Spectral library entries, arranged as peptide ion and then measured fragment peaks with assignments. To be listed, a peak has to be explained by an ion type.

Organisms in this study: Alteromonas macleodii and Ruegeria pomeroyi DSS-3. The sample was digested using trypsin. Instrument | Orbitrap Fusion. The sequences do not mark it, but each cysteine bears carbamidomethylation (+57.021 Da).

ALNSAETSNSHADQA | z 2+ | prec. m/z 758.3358
[157.1335, 100] = a2 | [174.0876, 16] = int. NS-CO | [184.0718, 11] = int. NS-H2O | [185.1284, 67] = b2 | [200.1029, 11] = y2-H2O |
[201.0858, 14] = y2-NH3 | [202.0821, 55] = int. NS | [209.1031, 33] = int. HA | [228.1337, 16] = int. LN | [255.1087, 16] = int. NSA-H2O |
[273.1194, 24] = int. NSA | [299.1708, 26] = b3 | [368.1930, 19] = b4-H2O | [386.2030, 13] = b4 | [541.2373, 28] = y5 |
[628.2676, 23] = y6 | [742.3130, 17] = y7 | [829.3418, 33] = y8 | [913.3683, 18] = y9-NH3 | [930.3892, 64] = y9 |
[1041.4264, 29] = y10-H2O | [1059.4338, 54] = y10 | [1130.4703, 31] = y11 | [1217.5051, 28] = y12 | [1331.5392, 19] = y13
Confidence in the match: 0.99

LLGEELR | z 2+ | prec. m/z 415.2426
[158.0927, 6] = y1-NH3 | [159.0763, 3] = int. GE-CO | [171.1127, 2] = int. LG | [175.1188, 18] = y1 | [187.0711, 7] = int. GE |
[199.1803, 48] = a2 | [227.1752, 7] = b2 | [271.1759, 6] = y2-NH3 | [288.2026, 25] = y2 | [316.1139, 8] = int. GEE |
[400.2145, 2] = y3-NH3 | [417.2455, 9] = y3 | [429.1986, 2] = int. LGEE | [546.2880, 4] = y4 | [586.2836, 4] = y5-NH3 |
[603.3087, 100] = y5 | [716.3927, 29] = y6
Confidence in the match: 0.99

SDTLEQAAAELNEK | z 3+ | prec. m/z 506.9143
[173.0919, 12] = int. AE-CO | [175.0712, 22] = a2 | [187.1439, 34] = int. TL-CO | [197.1283, 11] = int. TL-H2O | [201.0868, 23] = int. AE |
[203.0660, 32] = b2 | [215.1388, 27] = int. TL | [228.1341, 11] = int. LN | [240.0976, 22] = int. EQ-H2O | [243.1335, 15] = int. LE |
[244.0925, 13] = int. NE | [258.1082, 15] = int. EQ | [258.1446, 23] = y2-H2O | [272.1236, 12] = int. AAE | [276.1548, 21] = y2 |
[286.1032, 37] = b3-H2O | [304.1135, 44] = b3 | [339.1656, 9] = int. ELN-H2O | [357.1762, 11] = int. ELN | [371.1921, 21] = int. LEQ |
[373.1713, 29] = y3-NH3 | [390.1979, 53] = y3 | [399.1872, 25] = b4-H2O | [417.1978, 18] = b4 | [503.2821, 62] = y4 |
[528.2295, 18] = b5-H2O | [546.2402, 25] = b5 | [614.3164, 16] = y5-H2O | [632.3242, 54] = y5 | [656.2880, 13] = b6-H2O |
[674.2978, 15] = b6 | [703.3611, 100] = y6 | [727.3251, 12] = b7-H2O | [745.3359, 14] = b7 | [774.3983, 51] = y7 |
[845.4355, 24] = y8
Confidence in the match: 0.99